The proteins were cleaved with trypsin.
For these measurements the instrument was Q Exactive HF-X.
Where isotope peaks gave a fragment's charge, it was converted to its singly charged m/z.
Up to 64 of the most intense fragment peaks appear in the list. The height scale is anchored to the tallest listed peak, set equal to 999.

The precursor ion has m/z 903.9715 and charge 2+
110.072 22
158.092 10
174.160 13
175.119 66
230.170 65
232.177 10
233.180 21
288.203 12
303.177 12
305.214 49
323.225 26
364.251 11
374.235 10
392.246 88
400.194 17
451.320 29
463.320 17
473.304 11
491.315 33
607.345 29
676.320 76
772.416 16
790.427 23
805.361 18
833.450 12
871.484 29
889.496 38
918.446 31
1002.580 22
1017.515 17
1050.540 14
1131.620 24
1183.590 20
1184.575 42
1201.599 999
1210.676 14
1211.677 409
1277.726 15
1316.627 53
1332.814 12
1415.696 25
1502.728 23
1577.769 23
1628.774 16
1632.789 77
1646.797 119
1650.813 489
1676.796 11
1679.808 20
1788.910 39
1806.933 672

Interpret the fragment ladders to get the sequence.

For precursor m/z 903.9715 and charge 2+: neutral mass 1805.928 Da.

From the C-terminus, the y series, with water plus one proton (19.018) as its origin:
y1 175.119: +156.101 = R
y2 303.177: +128.058 = Q
y 676.320: +373.143 = a gap that this step does not resolve
y 805.361: +129.041 = E
y 918.446: +113.085 = L/I
y 1017.515: +99.069 = V
y 1201.599: +184.084 = a gap that may be P + S (this step gives no order)
y 1316.627: +115.028 = D
y 1415.696: +99.069 = V
From the end of the y ladder to the whole peptide (MH+): 391.24 = S with the terminal +304.21

b series, read from the N-terminus, beginning at a proton (1.007):
b1 392.246: +391.239 = S with the terminal +304.21
b2 491.315: +99.069 = V
b 790.427: +299.112 = a gap that this step does not resolve
b 889.496: +99.069 = V
b 1002.580: +113.084 = L/I
b 1131.620: +129.040 = E

These singly charged ions give only part of the sequence: (tmtpro)-SVD{184.084}VLE{373.143}QR. L stands for leucine or isoleucine, which have the same mass.

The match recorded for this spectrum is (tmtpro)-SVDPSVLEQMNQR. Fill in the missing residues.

184.084 Da is PS, whose residues add up to 184.085.
373.143 Da is QMN, whose residues add up to 373.142.
Whole peptide: calculated 1805.927 Da, measured 1805.928.

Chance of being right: 99%
Explained peaks: 1201.599 [y10] | 1806.933 [p] | 392.246 [b1] | 676.320 [y5] | 175.119 [y1] | 1316.627 [y11] | 305.214 [tag ion] | 1184.575 [y10-NH3] | 889.496 [b6] | 491.315 [b2] | 918.446 [y7] | 871.484 [b6-H2O] | 1415.696 [y12] | 1131.620 [b8] | 790.427 [b5] | 1002.580 [b7] | 1183.590 [y10-H2O] | 805.361 [y6] | 1017.515 [y8] | 400.194 [y3-NH3] | 463.320 [a2] | 772.416 [b5-H2O] | 303.177 [y2] | 364.251 [a1] | 473.304 [b2-H2O] | 158.092 [y1-NH3]